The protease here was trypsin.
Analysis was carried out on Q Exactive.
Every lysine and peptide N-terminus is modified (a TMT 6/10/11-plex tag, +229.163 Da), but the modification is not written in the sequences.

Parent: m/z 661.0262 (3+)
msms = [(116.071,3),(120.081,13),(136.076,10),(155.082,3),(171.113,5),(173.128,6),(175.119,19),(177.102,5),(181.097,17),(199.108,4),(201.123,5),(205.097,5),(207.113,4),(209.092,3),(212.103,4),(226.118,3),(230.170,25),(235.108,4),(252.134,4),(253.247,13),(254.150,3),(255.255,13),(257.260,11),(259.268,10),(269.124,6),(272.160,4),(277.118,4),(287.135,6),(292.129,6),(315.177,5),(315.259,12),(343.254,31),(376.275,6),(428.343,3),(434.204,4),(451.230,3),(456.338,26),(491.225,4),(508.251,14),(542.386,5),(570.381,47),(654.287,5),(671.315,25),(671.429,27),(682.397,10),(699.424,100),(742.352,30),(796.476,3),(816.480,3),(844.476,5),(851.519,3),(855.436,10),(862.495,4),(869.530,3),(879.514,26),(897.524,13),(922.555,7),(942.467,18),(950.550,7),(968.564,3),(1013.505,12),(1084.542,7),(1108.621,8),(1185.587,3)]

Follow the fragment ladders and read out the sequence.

Neutral precursor mass: 1980.057 Da, from m/z 661.0262 at charge 3+.

Starting from water plus a proton (19.018), the y series reads from the C-terminus:
y1 175.119: +156.101 = R
y3 451.230: +276.111 = a gap (could be E + F, in either order)
y4 508.251: +57.021 = G
y5 671.315: +163.064 = Y
y6 742.352: +71.037 = A
y7 855.436: +113.084 = L/I
y8 942.467: +87.031 = S
y9 1013.505: +71.038 = A
y10 1084.542: +71.037 = A
y11 1185.587: +101.045 = T
Delta (MH+ - last y): 795.48 = an unresolved gap

Take a proton (1.007) as the start and read the b series from the N-terminus:
b1 343.254: +342.247 = L/I with the terminal +229.16
b2 456.338: +113.084 = L/I
b3 570.381: +114.043 = N
b4 699.424: +129.043 = E
b5 796.476: +97.052 = P
b6 897.524: +101.048 = T
b7 968.564: +71.040 = A

That gives LLNEPTAASLAYG[276.111 Da]R; these steps do not settle the rest. Any L could be I.

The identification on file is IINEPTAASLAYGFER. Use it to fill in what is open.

276.111 = FE (calculated 276.111)
The peptide's calculated mass is 1980.052 Da.

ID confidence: secure
What each peak is:
175.119	y1
451.230	y3
226.118	y3(2+)
508.251	y4
671.315	y5
742.352	y6
855.436	y7
942.467	y8
1013.505	y9
1084.542	y10
1185.587	y11
343.254	b1
456.338	b2
570.381	b3
699.424	b4
796.476	b5
897.524	b6
968.564	b7
287.135	y2-NH3
434.204	y3-NH3
491.225	y4-NH3
654.287	y5-NH3
682.397	b4-NH3
879.514	b6-H2O
950.550	b7-H2O
1108.621	b9-H2O
315.259	a1
428.343	a2
542.386	a3
671.429	a4
869.530	a6
171.113	int. PT-CO
173.128	int. SL-CO
177.102	int. GF-CO
181.097	int. PT-H2O
199.108	int. PT
201.123	int. SL
205.097	int. GF
207.113	int. AY-CO
235.108	int. AY
254.150	int. ASL-H2O
272.160	int. ASL
277.118	int. FE
292.129	int. AYG
120.081	immonium F
136.076	immonium Y
230.170	tag ion